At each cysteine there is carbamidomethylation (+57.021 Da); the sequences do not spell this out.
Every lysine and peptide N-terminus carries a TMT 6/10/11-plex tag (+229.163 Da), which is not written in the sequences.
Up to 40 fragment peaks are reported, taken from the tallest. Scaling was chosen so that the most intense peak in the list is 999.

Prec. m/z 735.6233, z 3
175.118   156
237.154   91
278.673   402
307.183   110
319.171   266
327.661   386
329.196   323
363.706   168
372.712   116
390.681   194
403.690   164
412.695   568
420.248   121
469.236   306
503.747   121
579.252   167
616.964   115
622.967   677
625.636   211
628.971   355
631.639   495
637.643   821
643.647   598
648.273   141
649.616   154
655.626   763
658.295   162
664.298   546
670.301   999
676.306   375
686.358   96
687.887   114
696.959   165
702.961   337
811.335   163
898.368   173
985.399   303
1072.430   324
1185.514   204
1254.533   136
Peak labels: 175.118 -> y1+ +R | 319.171 -> y3+ +GS | 579.252 -> y5+ +ME | 237.154 -> b2++ +SR | 327.661 -> b3++ +T(+79.97) | 648.273 -> y6-H3PO4+ | 811.335 -> y7-H3PO4+ | 898.368 -> y8-H3PO4+ | 985.399 -> y9-H3PO4+ | 1072.430 -> y10-H3PO4+ | 1185.514 -> y11-H3PO4+ | 278.673 -> b3-H3PO4++ | 329.196 -> b4-H3PO4++ | 412.695 -> b5-H3PO4++ | 469.236 -> b6-H3PO4++ | 702.961 -> precursor-H3PO4+++
Matches:
* SRT(+79.97)TS(+79.97)LSSSYS(+79.97)MEGSR, probability 0.85
* S(+79.97)RTTS(+79.97)LSSSYS(+79.97)MEGSR, probability 0.10
Precursor mass error: +0.8 ppm | Explained intensity: 36% | Protein match: Protein NDRG2 (ndrg2, Q5PR98) | Protein positions: 326-341 | Taxon: Danio rerio | Precursor neutral mass: 2203.848 Da | Order taken from the database: S1-R2, T4-S11, M12-E13, G14-S15

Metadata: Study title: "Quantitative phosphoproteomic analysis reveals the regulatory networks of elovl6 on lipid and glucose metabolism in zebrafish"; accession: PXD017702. This sample is of Danio rerio origin. Recorded for this sample: material: liver; extract: IMAC phosphopeptide enrichment; tmt mix: wild type and elovl6 knockout livers. Peptides were produced with trypsin as the protease. Spectra were recorded on Q Exactive Plus using HCD fragmentation.